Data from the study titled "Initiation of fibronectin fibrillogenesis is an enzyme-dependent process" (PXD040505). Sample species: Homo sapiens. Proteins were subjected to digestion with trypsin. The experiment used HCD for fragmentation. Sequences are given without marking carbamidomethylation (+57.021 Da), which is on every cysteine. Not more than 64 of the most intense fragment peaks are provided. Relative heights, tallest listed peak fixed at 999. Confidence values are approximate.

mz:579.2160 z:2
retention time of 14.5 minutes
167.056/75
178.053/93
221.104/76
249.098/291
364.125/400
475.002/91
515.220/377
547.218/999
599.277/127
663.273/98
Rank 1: [Gln->pyro-Glu]-QHDMGHM[Oxidation]M[Oxidation]R - 55% or [Gln->pyro-Glu]-QHDM[Oxidation]GHM[Oxidation]MR - 15% or [Gln->pyro-Glu]-QHDM[Oxidation]GHMM[Oxidation]R - 15%
These differ only in where the modification sits.
Source protein: Fibronectin (FN1, P02751) | Location: 487-495 | Protein's organism: Homo sapiens | Measured neutral mass: 1156.417 Da
Fragment assignments, taking the likeliest candidate:
167.056/75 (?)
178.053/93 (?)
221.104/76 (a2)
249.098/291 (b2)
364.125/400 (b3)
475.002/91 (?)
515.220/377 (?)
547.218/999 (precursor-CH4SO 2+)
599.277/127 (?)
663.273/98 (y5)